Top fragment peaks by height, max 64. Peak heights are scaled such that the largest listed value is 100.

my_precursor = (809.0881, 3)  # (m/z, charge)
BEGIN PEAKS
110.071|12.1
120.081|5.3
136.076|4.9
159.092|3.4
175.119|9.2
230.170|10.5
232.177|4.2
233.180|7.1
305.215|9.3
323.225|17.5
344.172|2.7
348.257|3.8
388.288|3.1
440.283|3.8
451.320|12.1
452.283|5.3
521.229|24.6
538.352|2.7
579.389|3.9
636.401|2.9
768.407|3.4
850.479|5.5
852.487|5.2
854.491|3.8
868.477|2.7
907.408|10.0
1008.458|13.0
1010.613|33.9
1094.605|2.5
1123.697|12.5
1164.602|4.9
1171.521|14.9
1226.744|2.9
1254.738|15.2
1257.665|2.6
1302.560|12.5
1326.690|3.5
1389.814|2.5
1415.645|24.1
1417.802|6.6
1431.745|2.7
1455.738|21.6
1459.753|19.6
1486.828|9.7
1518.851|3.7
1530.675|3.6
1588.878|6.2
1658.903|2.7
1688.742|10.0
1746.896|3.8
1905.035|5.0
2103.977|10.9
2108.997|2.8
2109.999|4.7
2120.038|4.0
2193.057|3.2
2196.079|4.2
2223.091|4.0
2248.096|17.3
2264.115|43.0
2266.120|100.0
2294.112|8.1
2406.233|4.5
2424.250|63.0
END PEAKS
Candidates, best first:
- [TMTpro]-K[TMTpro]GTDIMYTGTLDC[Carbamidomethyl]WR: 0.99
Formula: C94[13C]14H171N23[15N]4O31S2; Theoretical neutral mass: 2424.2427 Da; Mass error: -0.1 ppm; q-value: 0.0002; Order not shown by the fragments: G2-T3, G9-D12, C13-W14
Peak identities: 175.119 = y(1) | 521.229 = y(3) | 907.408 = y(7) | 1008.458 = y(8) | 1171.521 = y(9) | 1302.560 = y(10) | 1415.645 = y(11) | 1530.675 = y(12) | 1688.742 = y(14) | 1010.613 = b(4) | 1123.697 = b(5) | 1254.738 = b(6) | 1417.802 = b(7) | 1518.851 = b(8) | 1905.035 = b(12) | 344.172 = y(2)-17 | 1658.903 = b(10)-18 | 1226.744 = a(6) | 1389.814 = a(7) | 136.076 = imm. Y | 159.092 = imm. W | 305.215 = cleaved tag

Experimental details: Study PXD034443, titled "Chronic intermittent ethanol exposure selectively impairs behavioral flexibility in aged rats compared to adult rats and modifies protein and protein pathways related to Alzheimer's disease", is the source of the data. Origin (species): Rattus norvegicus. The proteins had been digested by trypsin. Source instrument: Q Exactive HF.